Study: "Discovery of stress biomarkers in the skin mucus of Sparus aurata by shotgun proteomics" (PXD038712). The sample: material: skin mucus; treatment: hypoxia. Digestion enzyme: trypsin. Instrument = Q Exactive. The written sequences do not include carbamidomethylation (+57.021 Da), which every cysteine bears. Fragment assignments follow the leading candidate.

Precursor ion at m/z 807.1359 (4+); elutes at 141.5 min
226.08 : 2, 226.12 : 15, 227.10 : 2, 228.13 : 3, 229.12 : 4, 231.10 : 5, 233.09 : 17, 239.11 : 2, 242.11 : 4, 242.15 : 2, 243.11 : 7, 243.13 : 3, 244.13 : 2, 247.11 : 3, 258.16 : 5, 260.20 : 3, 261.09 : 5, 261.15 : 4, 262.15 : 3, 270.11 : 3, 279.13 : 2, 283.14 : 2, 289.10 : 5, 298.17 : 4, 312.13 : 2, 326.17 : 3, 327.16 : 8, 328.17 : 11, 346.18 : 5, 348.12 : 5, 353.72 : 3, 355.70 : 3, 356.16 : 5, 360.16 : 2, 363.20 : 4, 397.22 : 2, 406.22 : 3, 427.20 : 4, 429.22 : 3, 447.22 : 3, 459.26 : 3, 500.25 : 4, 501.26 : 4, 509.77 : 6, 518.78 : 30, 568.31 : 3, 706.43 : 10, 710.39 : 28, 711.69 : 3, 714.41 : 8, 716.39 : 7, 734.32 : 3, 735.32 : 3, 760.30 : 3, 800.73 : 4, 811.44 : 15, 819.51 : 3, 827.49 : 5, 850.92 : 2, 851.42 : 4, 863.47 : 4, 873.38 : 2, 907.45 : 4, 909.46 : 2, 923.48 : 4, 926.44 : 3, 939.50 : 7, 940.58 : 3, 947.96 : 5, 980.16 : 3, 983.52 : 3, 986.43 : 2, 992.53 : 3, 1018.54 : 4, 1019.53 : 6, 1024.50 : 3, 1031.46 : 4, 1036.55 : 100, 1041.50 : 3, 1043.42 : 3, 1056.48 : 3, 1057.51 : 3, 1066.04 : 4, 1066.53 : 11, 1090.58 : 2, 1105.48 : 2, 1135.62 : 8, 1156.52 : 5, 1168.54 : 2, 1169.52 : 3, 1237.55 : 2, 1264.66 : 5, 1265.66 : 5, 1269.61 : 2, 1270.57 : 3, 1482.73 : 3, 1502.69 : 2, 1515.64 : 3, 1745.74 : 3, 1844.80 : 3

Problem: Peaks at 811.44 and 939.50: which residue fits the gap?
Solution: The peaks are 128.06 apart, matching glutamine (Q) with residue mass 128.06.

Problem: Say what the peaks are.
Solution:
| m/z | ion |
|---|---|
| 226.12 | internal PQ |
| 228.13 | internal IN |
| 229.12 | internal EV |
| 231.10 | internal TE |
| 233.09 | b2 |
| 239.11 | internal HT |
| 243.11 | internal NQ |
| 261.09 | internal ME |
| 262.15 | y2 |
| 326.17 | internal EVP |
| 327.16 | internal PQT |
| 328.17 | b3-H2O |
| 346.18 | b3 |
| 348.12 | internal SME |
| 355.70 | y6^2 |
| 360.16 | internal MEV |
| 363.20 | y3 |
| 397.22 | y7-H2O^2 |
| 406.22 | y7^2 |
| 429.22 | b4-H2O |
| 447.22 | b4 |
| 500.25 | y4 |
| 509.77 | y9-H2O^2 |
| 518.78 | y9^2 |
| 568.31 | y10^2 |
| 710.39 | y6 |
| 811.44 | y7 |
| 939.50 | y8 |
| 1018.54 | y9-H2O |
| 1019.53 | y9-NH3 |
| 1036.55 | y9 |
| 1105.48 | b9 |
| 1135.62 | y10 |
| 1264.66 | y11 |
| 1265.66 | y11 M+1 |
| 1482.73 | y13 |

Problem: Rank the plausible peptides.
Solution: MTITEFMNHPWINQSMEVPQTPLHTSR
Estimated confidence: confident

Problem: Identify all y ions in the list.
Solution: y2, y3, y4, y6, y7, y8, y9, y10, y11 and y13.

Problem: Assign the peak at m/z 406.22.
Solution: The ion at m/z 406.22 is y7^2, corresponding to the last 7 residues (TPLHTSR), charge 2+.

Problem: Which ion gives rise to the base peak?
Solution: At m/z 1036.55 the ion is y9, which denotes the last 9 residues (PQTPLHTSR), charge 1+.